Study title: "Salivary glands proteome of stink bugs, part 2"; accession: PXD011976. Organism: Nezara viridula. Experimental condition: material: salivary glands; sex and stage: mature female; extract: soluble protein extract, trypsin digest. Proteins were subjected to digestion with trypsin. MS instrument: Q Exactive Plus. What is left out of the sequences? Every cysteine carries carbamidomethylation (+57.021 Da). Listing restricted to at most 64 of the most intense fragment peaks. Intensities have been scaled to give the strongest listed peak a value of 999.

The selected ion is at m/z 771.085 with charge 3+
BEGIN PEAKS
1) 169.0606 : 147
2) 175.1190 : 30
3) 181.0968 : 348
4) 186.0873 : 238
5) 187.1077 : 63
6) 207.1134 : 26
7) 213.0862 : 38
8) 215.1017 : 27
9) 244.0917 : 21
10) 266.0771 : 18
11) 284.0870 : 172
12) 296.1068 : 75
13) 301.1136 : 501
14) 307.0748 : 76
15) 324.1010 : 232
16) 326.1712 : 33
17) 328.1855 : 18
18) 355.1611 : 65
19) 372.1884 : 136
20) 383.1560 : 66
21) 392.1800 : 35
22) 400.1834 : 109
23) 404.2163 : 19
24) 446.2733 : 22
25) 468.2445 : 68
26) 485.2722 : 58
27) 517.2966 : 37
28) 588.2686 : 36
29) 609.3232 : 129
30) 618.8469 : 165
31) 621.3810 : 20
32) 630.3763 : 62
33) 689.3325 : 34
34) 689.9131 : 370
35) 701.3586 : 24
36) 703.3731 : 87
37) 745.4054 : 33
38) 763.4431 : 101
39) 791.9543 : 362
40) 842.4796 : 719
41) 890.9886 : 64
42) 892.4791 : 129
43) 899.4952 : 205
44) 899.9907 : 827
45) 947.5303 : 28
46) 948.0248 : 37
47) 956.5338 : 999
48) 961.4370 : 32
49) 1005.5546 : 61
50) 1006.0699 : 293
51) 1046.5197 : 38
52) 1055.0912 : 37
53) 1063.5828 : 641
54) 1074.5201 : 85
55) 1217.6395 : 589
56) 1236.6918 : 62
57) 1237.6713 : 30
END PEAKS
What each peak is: 175.12 -> y1, 446.27 -> y4, 703.37 -> y7, 899.50 -> y9, 689.91 -> y13^2, 763.44 -> y14^2, 791.95 -> y15^2, 842.48 -> y16^2, 899.99 -> y17^2, 956.53 -> y18^2, 1006.07 -> y19^2, 1063.58 -> y20^2, 186.09 -> b2, 301.11 -> b3, 400.18 -> b4, 890.99 -> y17-H2O^2, 947.53 -> y18-H2O^2, 948.02 -> y18-NH3^2, 169.06 -> b2-NH3, 284.09 -> b3-NH3, 383.16 -> b4-NH3, 372.19 -> a4, 187.11 -> internal DV-CO, 215.10 -> internal DV, 244.09 -> internal QD, 328.19 -> internal DVL
Candidate peptides:
#1 GQDVLDTGFPIRIPVGAETLGR (prob. 0.99)
PTMs: none | Chemical formula: C102H167N29O32 | Matched intensity: 70% | Bonds covered: 12 of 21 | Protein's organism: Nezara viridula | Precursor neutral mass: 2310.233 Da | Order not shown by the fragments: G1-Q2, P10-I13, P14-V15, G16-E18, T19-G21